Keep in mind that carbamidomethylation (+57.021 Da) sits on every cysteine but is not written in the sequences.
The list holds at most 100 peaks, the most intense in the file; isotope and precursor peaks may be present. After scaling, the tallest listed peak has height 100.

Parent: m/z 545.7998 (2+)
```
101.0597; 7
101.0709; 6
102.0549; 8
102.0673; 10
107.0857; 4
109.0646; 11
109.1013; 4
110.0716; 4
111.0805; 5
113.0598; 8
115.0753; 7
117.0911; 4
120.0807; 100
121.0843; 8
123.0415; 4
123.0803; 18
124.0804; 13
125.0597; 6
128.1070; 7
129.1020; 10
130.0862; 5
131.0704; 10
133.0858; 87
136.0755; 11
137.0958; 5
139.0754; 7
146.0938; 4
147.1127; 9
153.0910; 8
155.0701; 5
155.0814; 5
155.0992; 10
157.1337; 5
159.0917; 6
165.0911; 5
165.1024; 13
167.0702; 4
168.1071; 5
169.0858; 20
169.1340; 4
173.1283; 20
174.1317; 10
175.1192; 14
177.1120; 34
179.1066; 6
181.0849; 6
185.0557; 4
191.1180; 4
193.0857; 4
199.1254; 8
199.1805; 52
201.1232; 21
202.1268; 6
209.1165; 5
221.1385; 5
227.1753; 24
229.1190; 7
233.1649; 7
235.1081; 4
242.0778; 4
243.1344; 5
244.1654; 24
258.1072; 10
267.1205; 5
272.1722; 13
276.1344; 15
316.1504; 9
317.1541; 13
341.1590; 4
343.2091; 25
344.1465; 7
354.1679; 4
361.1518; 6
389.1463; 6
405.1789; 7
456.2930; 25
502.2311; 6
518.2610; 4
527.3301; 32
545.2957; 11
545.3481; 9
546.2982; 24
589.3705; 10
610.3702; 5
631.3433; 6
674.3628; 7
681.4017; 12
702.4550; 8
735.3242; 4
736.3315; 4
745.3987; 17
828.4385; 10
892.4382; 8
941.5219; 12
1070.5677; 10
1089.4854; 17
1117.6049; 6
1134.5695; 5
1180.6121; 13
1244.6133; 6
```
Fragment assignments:
m/z 147.1127: y1
m/z 244.1654: y2
m/z 589.3705: y5
m/z 702.4550: y6
m/z 185.0557: b2
m/z 242.0778: b3
m/z 389.1463: b4
m/z 502.2311: b5
m/z 129.1020: y1-H2O
m/z 130.0862: y1-NH3
m/z 361.1518: a4
m/z 120.0807: imm(F)
m/z 121.0843: imm(F) 13C
Assignment: SN[Ammonia-loss]GFIVFVPK
Chance of being right: 0.65
Close rivals: none in contention
Neutral mass: 1089.585 Da

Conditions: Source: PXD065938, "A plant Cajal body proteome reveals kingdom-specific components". Sample source (organism): Nicotiana benthamiana. Conditions of this sample: material: leaf nuclear fractions and isolated Cajal bodies; extract: fluorescence-activated sorted nuclei and particles, crosslink reversed; method: label-free, Orbitrap Exploris 480, top20 HCD; pooled peak list. Protein cleavage by trypsin. Peaks come from MaxQuant's processed lists, in which most multiply charged fragments are given as 1+.